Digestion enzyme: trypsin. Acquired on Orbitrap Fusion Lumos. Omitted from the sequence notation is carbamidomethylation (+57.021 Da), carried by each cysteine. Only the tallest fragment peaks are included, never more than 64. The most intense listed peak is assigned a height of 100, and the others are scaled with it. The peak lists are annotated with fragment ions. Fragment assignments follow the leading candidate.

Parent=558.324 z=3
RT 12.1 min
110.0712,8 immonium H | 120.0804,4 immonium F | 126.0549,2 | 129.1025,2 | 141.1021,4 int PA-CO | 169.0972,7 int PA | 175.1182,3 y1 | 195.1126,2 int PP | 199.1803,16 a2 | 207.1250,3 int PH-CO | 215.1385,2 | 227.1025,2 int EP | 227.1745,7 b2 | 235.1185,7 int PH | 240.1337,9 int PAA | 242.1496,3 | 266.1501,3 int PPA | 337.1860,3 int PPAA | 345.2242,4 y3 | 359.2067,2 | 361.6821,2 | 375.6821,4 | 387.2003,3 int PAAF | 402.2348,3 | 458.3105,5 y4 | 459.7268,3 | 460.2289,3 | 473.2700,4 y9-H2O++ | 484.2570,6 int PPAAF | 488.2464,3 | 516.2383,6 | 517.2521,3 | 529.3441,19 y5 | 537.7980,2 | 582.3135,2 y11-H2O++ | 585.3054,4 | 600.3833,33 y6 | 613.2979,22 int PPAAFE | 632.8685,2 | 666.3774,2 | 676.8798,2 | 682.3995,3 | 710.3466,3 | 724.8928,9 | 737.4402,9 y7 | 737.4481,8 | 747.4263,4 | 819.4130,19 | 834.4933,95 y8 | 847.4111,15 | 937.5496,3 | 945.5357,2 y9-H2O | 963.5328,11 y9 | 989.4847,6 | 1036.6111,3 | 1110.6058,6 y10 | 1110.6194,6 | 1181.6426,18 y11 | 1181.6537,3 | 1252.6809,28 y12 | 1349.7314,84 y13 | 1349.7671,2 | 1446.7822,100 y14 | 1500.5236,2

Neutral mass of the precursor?
That works out to 1671.950 Da: (m/z − 1.00728) × 3.

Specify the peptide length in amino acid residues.
Residues: 16.

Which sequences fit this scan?
LLPPAAFEPHAALLGR - secure, 99%

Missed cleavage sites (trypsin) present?
Count: 0.